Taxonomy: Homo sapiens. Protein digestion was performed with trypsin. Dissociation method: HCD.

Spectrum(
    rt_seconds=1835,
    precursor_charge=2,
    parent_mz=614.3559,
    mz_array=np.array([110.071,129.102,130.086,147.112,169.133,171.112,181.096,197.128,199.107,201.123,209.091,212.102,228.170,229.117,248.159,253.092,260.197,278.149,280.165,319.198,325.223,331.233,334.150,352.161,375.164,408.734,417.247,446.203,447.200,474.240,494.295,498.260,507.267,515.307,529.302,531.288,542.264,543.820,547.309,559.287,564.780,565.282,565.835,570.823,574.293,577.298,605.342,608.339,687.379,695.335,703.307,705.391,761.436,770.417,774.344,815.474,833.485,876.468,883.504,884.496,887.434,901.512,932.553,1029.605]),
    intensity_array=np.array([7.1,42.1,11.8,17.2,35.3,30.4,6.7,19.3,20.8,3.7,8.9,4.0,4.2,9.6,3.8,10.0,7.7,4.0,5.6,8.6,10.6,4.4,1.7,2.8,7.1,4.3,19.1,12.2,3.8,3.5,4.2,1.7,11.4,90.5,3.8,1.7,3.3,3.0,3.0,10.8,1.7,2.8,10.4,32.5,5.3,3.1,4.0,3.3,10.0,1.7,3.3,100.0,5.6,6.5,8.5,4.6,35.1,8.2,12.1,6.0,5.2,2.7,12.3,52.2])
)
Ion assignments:
- 147.112: y1 +K
- 260.197: y2 +L
- 331.233: y3 +A
- 494.295: y4 +Y
- 608.339: y5 +N
- 705.391: y6 +P
- 833.485: y7 +K
- 417.247: y7²⁺
- 932.553: y8 +V
- 1029.605: y9 +P
- 515.307: y9²⁺
- 565.835: y10²⁺ +T
- 199.107: b2 +PT
- 129.102: y1-H2O
- 130.086: y1-NH3
- 408.734: y7-NH3²⁺
- 181.096: b2-H2O
- 278.149: b3-H2O
- 171.112: a2
- 169.133: internal PV-CO
- 197.128: internal PV
- 212.102: internal PN
- 228.170: internal VK
- 325.223: internal PVK
- 375.164: internal PNY
- 446.203: internal PNYA
- 559.287: internal PNYAL
ID: PTPVKPNYALK, probability 0.99
Chemical formula: C58H94N14O15
Calculated mass: 1226.7023 Da
Precursor mass error: -4.1 ppm
Intensity explained: 72%
Likely co-fragmented peptide: VDHDTIIDATK/2 at m/z 614.31, with y2 248.159, y3 319.198, b3 352.161, y5 547.309, y7 761.436, y8 876.468